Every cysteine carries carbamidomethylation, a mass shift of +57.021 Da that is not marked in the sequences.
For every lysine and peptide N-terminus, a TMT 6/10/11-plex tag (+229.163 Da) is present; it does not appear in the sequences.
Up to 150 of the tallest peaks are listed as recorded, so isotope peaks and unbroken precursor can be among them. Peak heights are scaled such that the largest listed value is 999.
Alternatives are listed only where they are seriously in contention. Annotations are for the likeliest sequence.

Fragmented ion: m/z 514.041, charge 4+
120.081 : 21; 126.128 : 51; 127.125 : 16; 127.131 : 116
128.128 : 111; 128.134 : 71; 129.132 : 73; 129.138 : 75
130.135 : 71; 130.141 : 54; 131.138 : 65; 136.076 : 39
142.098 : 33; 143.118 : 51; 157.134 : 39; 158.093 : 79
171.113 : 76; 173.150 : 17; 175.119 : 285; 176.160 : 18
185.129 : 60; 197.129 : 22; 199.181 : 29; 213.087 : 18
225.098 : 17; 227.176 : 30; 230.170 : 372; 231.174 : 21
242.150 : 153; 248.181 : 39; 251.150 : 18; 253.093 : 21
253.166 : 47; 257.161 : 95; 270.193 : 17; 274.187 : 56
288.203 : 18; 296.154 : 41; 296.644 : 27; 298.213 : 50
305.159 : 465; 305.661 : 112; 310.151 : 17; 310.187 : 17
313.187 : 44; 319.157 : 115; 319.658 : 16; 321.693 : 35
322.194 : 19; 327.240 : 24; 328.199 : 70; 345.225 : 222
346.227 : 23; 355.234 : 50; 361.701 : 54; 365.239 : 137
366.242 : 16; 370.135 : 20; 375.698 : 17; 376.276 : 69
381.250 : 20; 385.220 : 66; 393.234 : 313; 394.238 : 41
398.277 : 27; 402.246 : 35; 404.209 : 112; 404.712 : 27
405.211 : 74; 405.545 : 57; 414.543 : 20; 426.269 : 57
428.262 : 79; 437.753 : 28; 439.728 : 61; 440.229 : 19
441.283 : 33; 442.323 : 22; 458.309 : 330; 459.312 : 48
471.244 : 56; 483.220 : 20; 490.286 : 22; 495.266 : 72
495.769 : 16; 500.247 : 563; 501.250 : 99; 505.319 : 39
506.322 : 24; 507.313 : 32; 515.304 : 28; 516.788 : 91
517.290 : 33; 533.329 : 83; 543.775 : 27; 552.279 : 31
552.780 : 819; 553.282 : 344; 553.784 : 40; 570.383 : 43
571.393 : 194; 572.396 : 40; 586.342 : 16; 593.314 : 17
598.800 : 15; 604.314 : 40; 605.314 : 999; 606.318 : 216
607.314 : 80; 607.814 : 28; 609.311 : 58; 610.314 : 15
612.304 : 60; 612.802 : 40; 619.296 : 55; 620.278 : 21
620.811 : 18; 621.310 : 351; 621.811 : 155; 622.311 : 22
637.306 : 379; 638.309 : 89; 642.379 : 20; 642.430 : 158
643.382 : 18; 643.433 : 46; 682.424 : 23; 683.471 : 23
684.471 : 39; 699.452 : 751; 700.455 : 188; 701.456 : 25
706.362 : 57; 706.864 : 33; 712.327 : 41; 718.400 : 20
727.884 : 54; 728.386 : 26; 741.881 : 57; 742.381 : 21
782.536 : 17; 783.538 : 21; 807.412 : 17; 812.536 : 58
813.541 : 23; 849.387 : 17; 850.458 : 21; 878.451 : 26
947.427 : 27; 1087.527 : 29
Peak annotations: 175.12 y1+, 274.19 y2+, 345.23 y3+, 458.31 y4+, 571.39 y5+, 642.43 y6+, 699.45 y7+, 812.54 y8+, 393.23 b1+, 490.29 b2+, 605.31 b3+, 718.40 b4+, 437.75 b5++, 495.27 b6++, 552.78 b7++, 621.31 b8++, 414.54 b8+++, 706.36 b10++, 471.24 b10+++, 741.88 b11++, 158.09 y1-NH3+, 257.16 y2-NH3+, 328.20 y3-NH3+, 441.28 y4-NH3+, 682.42 y7-NH3+, 1087.53 b7-NH3+, 543.78 b7-H2O++, 612.30 b8-H2O++, 365.24 a1+, 143.12 int(IG-CO), 157.13 int(AL-CO), 171.11 int(IG), 185.13 int(AL), 199.18 int(LL-CO), 213.09 int(PD), 225.10 int(DH-CO), 227.18 int(LL), 242.15 int(IGA), 251.15 int(HI), 253.09 int(DH), 270.19 int(IR), 298.21 int(ALL), 355.23 int(IGAL), 385.22 int(DIR), 500.25 int(DIRD), 712.33 int(PDIRDD), 136.08 immonium Y, 230.17 intact tag, 126.13 reporter, 127.13 reporter, 127.13 reporter, 128.13 reporter, 128.13 reporter, 129.13 reporter, 129.14 reporter, 130.14 reporter, 130.14 reporter, 131.14 reporter, 231.17 intact tag M+1, 346.23 y3+ M+1, 366.24 a1+ M+1, 394.24 b1+ M+1, 459.31 y4+ M+1, 495.77 b6++ M+1, 501.25 int(DIRD) M+1, 553.28 b7++ M+1, 553.78 b7++ M+2, 572.40 y5+ M+1, 606.32 b3+ M+1, 612.80 b8-H2O++ M+1, 621.81 b8++ M+1, 622.31 b8++ M+2, 643.43 y6+ M+1, 700.46 y7+ M+1, 701.46 y7+ M+2, 706.86 b10++ M+1, 742.38 b11++ M+1, 813.54 y8+ M+1
Best match: YPDIRDDHIGALLAVR
Reliability: high
Alternative assignments: none close
Modifications: only the fixed ones
Chemical formula: C89[13C]4H150N25[15N]O26
Calculated monoisotopic mass: 2052.1319 Da
From protein: Exocyst complex component 3 (EXOC3, O60645)
Location: 685-700

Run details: The sample comes from Homo sapiens. Digestion protease: trypsin. Peptides were fragmented with HCD and the spectra were recorded on Q Exactive.